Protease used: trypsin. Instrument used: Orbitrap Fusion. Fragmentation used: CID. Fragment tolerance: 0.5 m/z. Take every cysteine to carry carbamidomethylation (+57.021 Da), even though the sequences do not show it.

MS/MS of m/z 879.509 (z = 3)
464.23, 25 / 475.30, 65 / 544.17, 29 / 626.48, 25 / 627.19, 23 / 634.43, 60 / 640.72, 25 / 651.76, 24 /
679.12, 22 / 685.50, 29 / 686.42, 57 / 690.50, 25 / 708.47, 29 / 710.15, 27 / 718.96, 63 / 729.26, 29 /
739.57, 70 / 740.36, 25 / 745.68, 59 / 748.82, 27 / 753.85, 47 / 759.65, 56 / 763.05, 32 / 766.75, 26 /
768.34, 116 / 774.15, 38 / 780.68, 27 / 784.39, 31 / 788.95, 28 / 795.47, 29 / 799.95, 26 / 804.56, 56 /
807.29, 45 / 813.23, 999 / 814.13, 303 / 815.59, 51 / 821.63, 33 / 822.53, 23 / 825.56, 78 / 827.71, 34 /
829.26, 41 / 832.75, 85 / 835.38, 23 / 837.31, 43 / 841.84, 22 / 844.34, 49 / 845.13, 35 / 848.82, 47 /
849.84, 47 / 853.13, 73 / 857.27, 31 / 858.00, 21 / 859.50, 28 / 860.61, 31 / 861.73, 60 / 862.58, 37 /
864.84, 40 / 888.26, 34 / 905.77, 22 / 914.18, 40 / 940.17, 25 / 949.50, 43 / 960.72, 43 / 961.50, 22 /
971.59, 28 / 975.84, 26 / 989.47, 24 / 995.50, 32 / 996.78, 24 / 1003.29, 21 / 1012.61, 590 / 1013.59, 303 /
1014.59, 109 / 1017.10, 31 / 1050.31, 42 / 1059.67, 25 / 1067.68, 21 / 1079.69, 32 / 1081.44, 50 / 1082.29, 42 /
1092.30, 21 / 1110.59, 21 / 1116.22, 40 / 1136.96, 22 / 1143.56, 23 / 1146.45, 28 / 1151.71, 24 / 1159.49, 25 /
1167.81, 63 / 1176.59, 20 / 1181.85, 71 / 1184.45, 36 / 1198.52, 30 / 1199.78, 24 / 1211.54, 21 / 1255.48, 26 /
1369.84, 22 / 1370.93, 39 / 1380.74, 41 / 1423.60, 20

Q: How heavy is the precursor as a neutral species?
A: 2635.505 Da, from (m/z − 1.00728) × 3.

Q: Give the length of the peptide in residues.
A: The peptide has 25 residues.

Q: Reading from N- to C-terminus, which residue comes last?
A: K, lysine.

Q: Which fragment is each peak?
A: 475.30: y5; 739.57: b7; 768.34: b15(2+); 813.23: y15(2+); 1012.61: b10; 1013.59: b10 13C; 1369.84: y13

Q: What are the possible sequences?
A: RLGAVIEASDVRPAVKEQIESLGAK
Assignment confidence: 99%

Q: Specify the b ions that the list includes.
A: b7, b10 and b15.